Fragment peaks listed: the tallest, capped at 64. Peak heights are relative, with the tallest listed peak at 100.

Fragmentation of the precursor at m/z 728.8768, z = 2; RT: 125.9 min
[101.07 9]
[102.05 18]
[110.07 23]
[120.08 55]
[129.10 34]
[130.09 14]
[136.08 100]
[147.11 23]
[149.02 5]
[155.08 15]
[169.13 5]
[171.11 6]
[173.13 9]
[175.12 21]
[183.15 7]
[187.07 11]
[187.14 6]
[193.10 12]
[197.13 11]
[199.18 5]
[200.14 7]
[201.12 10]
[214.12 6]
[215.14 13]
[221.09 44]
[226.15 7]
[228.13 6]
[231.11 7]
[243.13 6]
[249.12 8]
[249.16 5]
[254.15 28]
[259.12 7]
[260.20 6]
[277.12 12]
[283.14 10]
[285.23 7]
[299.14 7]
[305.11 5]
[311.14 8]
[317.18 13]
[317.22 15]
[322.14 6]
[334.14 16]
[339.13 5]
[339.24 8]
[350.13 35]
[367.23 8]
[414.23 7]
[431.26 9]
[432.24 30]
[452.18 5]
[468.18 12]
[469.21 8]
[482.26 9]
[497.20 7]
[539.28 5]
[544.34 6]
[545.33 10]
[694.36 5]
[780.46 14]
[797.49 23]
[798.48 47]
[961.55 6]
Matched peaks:
147.11 → y1 +K
260.20 → y2 +L
317.22 → y3 +G
431.26 → y4 +N
544.34 → y5 +I
797.49 → y8 +PGV
221.09 → b2 +YG
350.13 → b3 +E
497.20 → b4 +F
129.10 → y1-18
130.09 → y1-17
414.23 → y4-17
780.46 → y8-17
193.10 → a2
322.14 → a3
469.21 → a4
155.08 → internal PG
171.11 → internal GL
187.07 → internal GE
200.14 → internal IN-28
228.13 → internal IN
249.12 → internal EF-28
254.15 → internal PGV
277.12 → internal EF
283.14 → internal FY-28
311.14 → internal FY
334.14 → internal GEF
367.23 → internal PGVI
102.05 → E immonium
120.08 → F immonium
136.08 → Y immonium
First choice: YGEFYPGVINGLK
Confidence in the match: near certain
Lower-ranked matches: -
PTMs: none
Chemical formula: C70H101N15O19
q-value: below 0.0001
Source protein: Fragile X related 1, frx1 (G4VBN1)
Species: Schistosoma mansoni
Order taken from the database: Y1-G2, P6-V8

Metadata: Species: Schistosoma mansoni. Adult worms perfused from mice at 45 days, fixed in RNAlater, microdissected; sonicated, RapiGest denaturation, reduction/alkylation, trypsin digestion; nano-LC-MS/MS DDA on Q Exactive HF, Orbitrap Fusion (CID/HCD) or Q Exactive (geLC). The protein sample was treated with trypsin for digestion.